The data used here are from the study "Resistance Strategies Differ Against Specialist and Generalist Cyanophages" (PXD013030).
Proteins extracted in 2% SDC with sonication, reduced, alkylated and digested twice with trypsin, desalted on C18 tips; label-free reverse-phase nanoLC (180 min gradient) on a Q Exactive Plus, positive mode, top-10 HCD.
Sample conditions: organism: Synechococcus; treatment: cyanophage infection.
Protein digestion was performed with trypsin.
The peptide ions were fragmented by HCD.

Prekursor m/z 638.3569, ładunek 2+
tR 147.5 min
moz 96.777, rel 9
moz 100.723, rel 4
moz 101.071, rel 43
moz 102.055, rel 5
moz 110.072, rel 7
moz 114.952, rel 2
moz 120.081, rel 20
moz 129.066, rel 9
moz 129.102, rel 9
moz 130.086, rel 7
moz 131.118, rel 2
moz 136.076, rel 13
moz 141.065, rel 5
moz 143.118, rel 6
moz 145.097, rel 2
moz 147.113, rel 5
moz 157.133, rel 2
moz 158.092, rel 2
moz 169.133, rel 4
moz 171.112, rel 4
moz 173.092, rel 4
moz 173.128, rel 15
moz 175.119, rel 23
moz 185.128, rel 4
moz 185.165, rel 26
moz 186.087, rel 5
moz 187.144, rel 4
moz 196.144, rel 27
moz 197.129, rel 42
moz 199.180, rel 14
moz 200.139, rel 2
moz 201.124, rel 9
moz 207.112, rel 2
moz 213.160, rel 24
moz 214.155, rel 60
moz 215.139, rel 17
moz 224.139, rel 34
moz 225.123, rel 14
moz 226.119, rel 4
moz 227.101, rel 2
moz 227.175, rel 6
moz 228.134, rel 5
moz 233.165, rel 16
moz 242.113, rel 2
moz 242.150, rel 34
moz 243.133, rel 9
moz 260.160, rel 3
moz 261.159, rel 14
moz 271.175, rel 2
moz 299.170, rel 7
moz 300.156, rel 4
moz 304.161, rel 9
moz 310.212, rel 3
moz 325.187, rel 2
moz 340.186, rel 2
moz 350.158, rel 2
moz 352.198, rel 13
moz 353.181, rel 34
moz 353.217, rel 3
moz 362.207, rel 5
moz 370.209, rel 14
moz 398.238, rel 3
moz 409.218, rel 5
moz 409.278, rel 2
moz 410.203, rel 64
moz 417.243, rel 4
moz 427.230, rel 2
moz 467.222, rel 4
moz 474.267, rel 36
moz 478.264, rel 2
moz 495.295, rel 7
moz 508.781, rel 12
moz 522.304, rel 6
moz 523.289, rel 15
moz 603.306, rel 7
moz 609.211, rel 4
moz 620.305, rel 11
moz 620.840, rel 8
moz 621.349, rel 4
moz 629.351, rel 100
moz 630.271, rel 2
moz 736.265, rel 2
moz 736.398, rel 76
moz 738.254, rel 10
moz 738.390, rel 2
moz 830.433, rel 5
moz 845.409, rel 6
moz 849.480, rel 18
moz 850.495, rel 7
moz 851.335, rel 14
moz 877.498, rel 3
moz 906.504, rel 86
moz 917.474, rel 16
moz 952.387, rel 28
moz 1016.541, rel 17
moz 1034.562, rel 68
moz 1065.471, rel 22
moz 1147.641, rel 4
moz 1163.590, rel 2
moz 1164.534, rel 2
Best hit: QLQGLVYGLER
Confidence in the match: 0.99
Formula: C57H94N16O17
Calculated mass: 1274.6983 Da
Matched intensity: 67%
Bond coverage: 9 of 10
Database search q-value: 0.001
Order not shown by the fragments: V6-Y7
Fragment annotation:
prec-H2O++	629.351
y8+	906.504
y6+	736.398
y9+	1034.562
b4-NH3+	410.203
a2+	214.155
a1+	101.071
y4+	474.267
b2+	242.150
b2-H2O+	224.139
b3-NH3+	353.181
int LV-CO	185.165
int LV	213.160
y1+	175.119
y7+	849.480
int LE-CO	215.139
b5-NH3+	523.289
b2-NH3+	225.123
b3+	370.209
b3-H2O+	352.198
Y immonium	136.076
y9-H2O++	508.781
y5-NH3+	620.305
int LE	243.133
y2+	304.161
int LQG	299.170
y7+ iso1	850.495
int GL-CO	143.118
b5-H2O+	522.304
E immonium	102.055
int QG	186.087
b4-H2O+	409.218
y3+	417.243
y10+	1147.641
int GLE	300.156
int GL	171.112
int QGLV	398.238
b4+	427.230
y1-NH3+	158.092